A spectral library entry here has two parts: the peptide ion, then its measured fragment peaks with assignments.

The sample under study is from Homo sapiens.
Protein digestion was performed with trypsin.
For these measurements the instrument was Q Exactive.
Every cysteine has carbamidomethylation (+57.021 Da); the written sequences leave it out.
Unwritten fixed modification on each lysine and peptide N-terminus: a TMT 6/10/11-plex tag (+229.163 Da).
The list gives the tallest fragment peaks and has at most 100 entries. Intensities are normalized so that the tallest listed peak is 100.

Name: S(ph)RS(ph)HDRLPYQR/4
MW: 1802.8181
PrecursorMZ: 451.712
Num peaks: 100
110.071 60 imm H
112.087 43 imm R-NH3
113.071 19
115.086 13
116.070 17
136.075 14 imm Y
138.066 9
154.061 12
157.108 9 y1-H2O
158.092 23 y1-NH3
175.119 75 y1
175.156 23
176.159 36
179.093 8
188.159 7
207.139 15
214.152 10
226.118 7
228.150 23 b2-H3PO4²⁺
230.170 53 whole tag
232.644 8
233.127 14
237.155 17
247.196 12
248.181 16
251.153 10
255.108 7
257.668 14
261.123 7
262.151 21
262.661 23
268.141 12
271.666 11
273.212 8
282.151 18 y4²⁺
286.151 16 y2-NH3
299.193 8
303.178 26 y2
305.830 13
308.680 8
311.502 7
311.834 10
316.218 15
317.203 9
317.509 12
317.685 13
329.179 16
334.193 9
334.228 8
339.870 10
340.196 14
341.269 8
345.197 16
345.872 8
347.190 7
376.275 17
377.705 11
388.212 17
388.704 10
397.216 11
397.710 8
398.468 12
402.255 9
402.724 47
402.753 14
402.972 41
407.225 43
407.476 44
411.728 30
416.744 27 y6²⁺
426.573 11
431.205 7
432.578 9
444.244 11
449.728 7
458.241 21
458.737 11
466.239 42 y3
472.574 7
474.256 32 y7²⁺
484.584 12
500.788 10
507.287 8
509.794 12
514.785 12
542.788 13 y8²⁺
546.268 13 y4-NH3
552.336 10
562.654 7
563.294 100 y4
574.379 8
577.299 23 y9-H3PO4²⁺
616.212 8
676.378 13 y5
697.286 9
739.321 8
934.026 7
1160.267 8
1711.430 7
1760.893 7
Conf.: 99%

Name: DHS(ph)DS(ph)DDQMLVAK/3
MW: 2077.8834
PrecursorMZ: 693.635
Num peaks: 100
110.071 15 imm H
157.097 4
167.081 4
175.119 5
175.156 3
176.159 6
185.056 3
185.165 6
188.159 6
199.108 3
217.137 7 internal ML-CO
227.102 2
227.634 6
230.159 3
230.170 43 whole tag
241.081 2
244.092 3 internal DQ
245.132 3 internal ML
247.196 3
248.180 3
273.212 4
276.142 4 b3-H3PO4²⁺
288.658 2
297.663 6
300.082 3
324.651 3
333.655 25 b4-H3PO4²⁺
344.213 4
345.197 25 b1
368.166 12
369.104 3
376.275 55 y1
376.680 4
382.645 8 b4²⁺
389.687 5
416.675 9
417.154 7 b5-H3PO4²⁺
425.680 30
429.303 3 y2-H2O
434.687 4
447.312 100 y2
454.261 9 a2
457.298 4
464.246 5 b2-H2O
465.183 3
474.188 17
474.664 12 b6-H3PO4²⁺
482.256 31 b2
482.700 18
483.193 65
484.132 3
491.706 34
523.176 11
523.343 3
524.220 5
529.213 3
529.707 4
531.690 8
532.182 46 b7-H3PO4²⁺
533.225 8
538.218 18
539.340 3
540.695 33
540.735 2
546.381 78 y3
547.222 32
551.276 13 b3-H3PO4
556.228 4
566.231 4
569.288 3
572.163 4 b7-H2O²⁺
573.704 3
580.673 3
581.171 14 b7²⁺
582.216 2
587.206 7
587.704 7
589.684 10
596.209 14 b8-H3PO4²⁺
610.376 4
612.743 3
615.222 2
626.372 4
636.194 2 b8-H2O²⁺
645.198 7 b8²⁺
659.464 35 y4
666.303 10 b4-H3PO4
683.331 3
686.325 4
735.327 4
790.503 8 y5
826.427 3
850.353 5
888.384 5
947.369 6
965.379 15
983.393 4
1056.473 2
1063.356 8 b7-H3PO4
1093.440 5
Conf.: 99%

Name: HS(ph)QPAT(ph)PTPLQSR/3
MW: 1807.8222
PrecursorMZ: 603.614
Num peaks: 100
110.071 5 imm H
112.087 5 imm R-NH3
115.086 7
116.070 3
141.102 7 internal PA-CO
153.065 3
153.102 10
158.092 9 y1-NH3
169.097 4 internal PA
170.120 7
171.112 14 internal PT-CO
175.119 22 y1
175.156 4
176.159 8
181.097 15 internal PT-H2O
183.149 11 internal PL-CO
184.118 5 b1²⁺
188.159 4
199.107 6 internal PT
209.092 6
211.144 9 internal PL
218.628 5 b2-H3PO4²⁺
221.092 3
224.139 4
227.142 26
230.170 33 whole tag
238.118 4
250.118 4
252.134 25
255.145 6
262.150 4 y2
268.660 18
272.171 5
273.653 3
282.658 43 b3-H3PO4²⁺
300.676 7 y5²⁺
308.673 11
317.649 6
321.193 4
322.179 4
331.185 3 b4-H3PO4²⁺
331.646 9 b3²⁺
339.202 12 internal PLQ
339.234 6 a1
355.172 6
356.157 5
358.228 4
367.228 21 b1
373.183 5 y3-NH3
376.276 3
384.255 7
390.208 11 y3
399.708 10
408.221 8
410.718 4
412.733 3
419.724 6
427.251 5
434.239 3
436.250 36 b2-H3PO4
441.244 4 y8-H3PO4²⁺
442.750 7
443.261 3
453.277 7
456.747 3
491.644 3
494.632 4
499.973 5
503.292 15 y4
505.646 4
505.980 8
511.654 8
517.658 3
536.313 21
538.639 4
554.326 12
563.336 6
564.308 100 b3-H3PO4
582.322 7
583.320 10 y5-NH3
595.390 11
600.345 77 y5
657.365 5
661.362 3 b4-H3PO4
681.404 6
684.377 4
701.391 14 y6
704.404 6
711.373 5
732.396 4 b5-H3PO4
754.420 4
780.437 8 y7-H2O
781.421 5 y7-NH3
798.443 41 y7
815.436 9
833.441 3
881.481 14 y8-H3PO4
952.521 8 y9-H3PO4
1049.569 6 y10-H3PO4
1788.003 3
Conf.: 99%

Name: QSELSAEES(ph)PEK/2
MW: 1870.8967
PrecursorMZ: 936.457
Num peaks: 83
110.071 3
110.893 2
117.440 2
120.838 2
123.124 2
158.135 3
167.081 2
175.156 7
176.159 13
181.455 2
186.044 2
188.159 13
190.216 2
217.082 2 internal SE
230.170 100 whole tag
232.474 2
247.196 4
248.180 3
250.118 4
313.243 3
319.698 2
330.233 19 a1
358.228 31 b1
359.246 3 y1-NH3
376.275 38 y1
391.668 2
409.582 2
417.266 6 a2
419.518 2
420.900 2
425.164 2
445.261 13 b2
505.314 4 y2
528.297 3
546.307 13 a3
556.295 6 b3-H2O
574.302 49 b3
596.574 2
602.370 52 y3
659.391 7 a4
671.391 9 y4-H3PO4
687.385 26 b4
689.403 6
699.386 3
744.411 2
746.425 2 a5
756.407 4 b5-H2O
774.419 24 b5
782.425 6
788.734 2
800.432 11 y5-H3PO4
808.904 2
817.461 6 a6
827.445 7 b6-H2O
845.454 15 b6
864.466 2
873.469 3
878.462 8
887.465 48 precursor-H3PO4²⁺
896.470 25
929.476 10 y6-H3PO4
946.506 7 a7
956.490 3 b7-H2O
974.496 17 b7
982.503 2
1000.515 13 y7-H3PO4
1075.548 3 a8
1085.526 3 b8-H2O
1087.546 12 y8-H3PO4
1103.536 12 b8
1105.554 3
1172.562 15 b9-H3PO4
1190.572 6
1200.629 5 y9-H3PO4
1398.663 7 b11-H3PO4
1416.691 10 y11-H3PO4
1544.771 2
1597.790 2
1598.787 7
1615.803 7
1616.798 18
1633.813 3
1701.658 3
Conf.: 99%